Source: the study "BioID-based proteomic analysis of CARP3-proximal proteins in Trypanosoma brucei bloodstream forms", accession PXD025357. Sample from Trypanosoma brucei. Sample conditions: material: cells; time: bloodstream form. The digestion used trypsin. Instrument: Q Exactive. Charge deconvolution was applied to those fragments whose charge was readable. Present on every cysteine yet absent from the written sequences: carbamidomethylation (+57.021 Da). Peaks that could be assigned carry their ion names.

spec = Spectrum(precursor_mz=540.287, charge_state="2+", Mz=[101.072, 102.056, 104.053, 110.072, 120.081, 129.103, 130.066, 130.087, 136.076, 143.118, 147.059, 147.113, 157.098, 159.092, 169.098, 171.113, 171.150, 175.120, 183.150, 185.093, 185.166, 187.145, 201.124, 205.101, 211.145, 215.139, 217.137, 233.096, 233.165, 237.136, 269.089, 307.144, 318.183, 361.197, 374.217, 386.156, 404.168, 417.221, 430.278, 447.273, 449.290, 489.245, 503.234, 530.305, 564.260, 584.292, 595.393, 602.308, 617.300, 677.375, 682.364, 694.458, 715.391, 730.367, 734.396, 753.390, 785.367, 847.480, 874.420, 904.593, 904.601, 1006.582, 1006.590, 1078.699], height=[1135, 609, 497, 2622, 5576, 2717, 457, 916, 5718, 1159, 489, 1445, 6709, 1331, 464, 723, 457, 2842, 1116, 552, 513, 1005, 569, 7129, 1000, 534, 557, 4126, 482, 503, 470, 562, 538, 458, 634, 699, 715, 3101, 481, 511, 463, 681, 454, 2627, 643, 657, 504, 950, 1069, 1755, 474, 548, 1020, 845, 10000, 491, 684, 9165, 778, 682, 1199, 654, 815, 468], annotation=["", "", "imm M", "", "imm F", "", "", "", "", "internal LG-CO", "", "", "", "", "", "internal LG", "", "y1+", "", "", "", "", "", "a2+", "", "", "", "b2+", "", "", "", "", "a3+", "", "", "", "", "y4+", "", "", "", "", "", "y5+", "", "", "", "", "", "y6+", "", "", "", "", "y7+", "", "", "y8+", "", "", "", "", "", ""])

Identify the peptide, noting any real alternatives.
TMLGFLGNAR
Probability correct: 99%

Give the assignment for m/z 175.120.
Ion: y1+. m/z: 175.120. Corresponds to the last residue (R), charge 1+.

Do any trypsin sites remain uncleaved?
No, none.

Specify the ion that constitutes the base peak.
m/z 734.396 is assigned as y7+, that is, the last 7 residues (GFLGNAR), charge 1+.